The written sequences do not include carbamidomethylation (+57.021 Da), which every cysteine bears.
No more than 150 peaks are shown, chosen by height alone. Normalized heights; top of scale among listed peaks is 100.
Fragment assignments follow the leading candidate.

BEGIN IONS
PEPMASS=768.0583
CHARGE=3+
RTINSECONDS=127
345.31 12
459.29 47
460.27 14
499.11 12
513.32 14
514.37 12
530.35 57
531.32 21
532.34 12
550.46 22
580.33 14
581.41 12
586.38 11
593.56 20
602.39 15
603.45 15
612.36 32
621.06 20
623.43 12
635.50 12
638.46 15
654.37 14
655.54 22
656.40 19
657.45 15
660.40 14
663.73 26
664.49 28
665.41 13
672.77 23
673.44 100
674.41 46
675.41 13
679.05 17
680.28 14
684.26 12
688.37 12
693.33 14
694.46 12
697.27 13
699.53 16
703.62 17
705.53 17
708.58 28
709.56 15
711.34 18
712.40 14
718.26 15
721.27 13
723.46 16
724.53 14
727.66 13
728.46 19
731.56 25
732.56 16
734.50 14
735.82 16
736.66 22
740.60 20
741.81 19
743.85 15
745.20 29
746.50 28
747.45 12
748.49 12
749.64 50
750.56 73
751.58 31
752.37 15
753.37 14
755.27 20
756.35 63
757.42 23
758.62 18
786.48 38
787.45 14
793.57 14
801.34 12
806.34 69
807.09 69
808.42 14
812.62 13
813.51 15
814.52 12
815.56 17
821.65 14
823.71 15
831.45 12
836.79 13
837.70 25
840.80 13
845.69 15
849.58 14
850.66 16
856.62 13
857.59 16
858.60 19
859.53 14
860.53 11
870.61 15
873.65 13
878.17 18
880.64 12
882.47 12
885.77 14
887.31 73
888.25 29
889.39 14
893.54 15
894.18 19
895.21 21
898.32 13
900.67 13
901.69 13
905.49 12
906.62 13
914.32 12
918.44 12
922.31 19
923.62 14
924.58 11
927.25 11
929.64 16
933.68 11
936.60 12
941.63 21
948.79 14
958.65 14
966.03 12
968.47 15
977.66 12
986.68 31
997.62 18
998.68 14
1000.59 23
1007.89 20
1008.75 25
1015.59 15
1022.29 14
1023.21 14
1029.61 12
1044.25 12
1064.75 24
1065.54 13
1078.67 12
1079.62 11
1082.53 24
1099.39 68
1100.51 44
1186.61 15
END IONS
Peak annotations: 345.31 y3 +GLR, 459.29 y4 +N, 530.35 y5 +A, 673.44 y6 +E[Methyl], 786.48 y7 +L, 958.65 y9 +AT, 1015.59 y10 +G, 602.39 y12^2+ +ST, 612.36 b7, 1000.59 b10 +CDL, 1186.61 b12 +VS, 815.56 b17^2+, 1064.75 b22^2+, 806.34 b17-H2O^2+, 708.58 y14^2+ or b15^2+, 887.31 b18^2+ or b9, 460.27 y4 iso1, 531.32 y5 iso1, 674.41 y6 iso1, 787.45 y7 iso1
Top candidate: AGLADAICDLVSTGATLE[Methyl]ANGLR
Reliability: high, 90%
Alternatives: nothing close
Calculated mass: 2301.1635 Da | Error: -4.5 ppm | Share of listed intensity explained: 22% | Bond coverage: 12 of 22 | Order not fixed by the main ion series: A1-I7, C8-L10, A15-T16, G21-L22

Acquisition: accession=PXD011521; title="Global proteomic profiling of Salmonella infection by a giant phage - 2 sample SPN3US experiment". Enzymatic digestion was performed using trypsin. Acquisition instrument: LTQ Orbitrap Velos. Low-resolution MS/MS; allow 0.5 m/z on fragment masses.